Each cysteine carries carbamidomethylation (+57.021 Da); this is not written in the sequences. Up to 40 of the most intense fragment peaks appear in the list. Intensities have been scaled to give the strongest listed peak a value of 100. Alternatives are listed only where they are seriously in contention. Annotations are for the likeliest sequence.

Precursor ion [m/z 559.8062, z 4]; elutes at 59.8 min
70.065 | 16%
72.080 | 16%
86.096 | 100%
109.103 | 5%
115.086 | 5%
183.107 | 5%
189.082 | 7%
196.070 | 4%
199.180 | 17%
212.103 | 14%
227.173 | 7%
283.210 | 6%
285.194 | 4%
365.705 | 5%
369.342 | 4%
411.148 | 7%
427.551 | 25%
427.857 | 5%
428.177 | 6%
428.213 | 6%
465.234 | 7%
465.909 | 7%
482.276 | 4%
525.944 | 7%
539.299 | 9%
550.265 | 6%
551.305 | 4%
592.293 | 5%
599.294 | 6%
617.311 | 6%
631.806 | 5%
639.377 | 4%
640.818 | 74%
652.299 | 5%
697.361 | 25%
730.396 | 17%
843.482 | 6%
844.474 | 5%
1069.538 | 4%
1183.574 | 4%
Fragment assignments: 482.276 y4 | 539.299 y5 +G | 1069.538 y10 | 1183.574 y11 +N | 592.293 y11^2+ | 640.818 y12^2+ +P | 427.551 y12^3+ | 697.361 y13^2+ +L | 227.173 b2 +LI | 730.396 b7 | 843.482 b8 +I | 631.806 y12-18^2+ | 199.180 a2 | 212.103 internal PN | 428.177 internal PNSE | 70.065 immonium P | 72.080 immonium V | 86.096 immonium L/I
Candidates: {"LISTSEVILPNSENTVGGHLR": 0.90}
Modifications: none; Molecular formula: C96H162N28O33; Error: +4.4 ppm; Matched intensity: 75%; Backbone bonds with an ion: 8 of 20; Protein: Stilbene synthase 4 (STS4, A0A1B2LQU7); Position in protein: 247-267

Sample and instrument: Origin (species): Morus alba. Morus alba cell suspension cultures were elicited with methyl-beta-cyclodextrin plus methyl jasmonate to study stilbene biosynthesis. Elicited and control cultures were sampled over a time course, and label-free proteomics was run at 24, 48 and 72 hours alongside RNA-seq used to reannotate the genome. Sample conditions: material: suspension culture cells; extract: total protein, phenol extraction, tryptic digest. The digestion used trypsin. Tandem mass spectra were obtained on 6550 iFunnel Q-TOF LC/MS by means of CID fragmentation.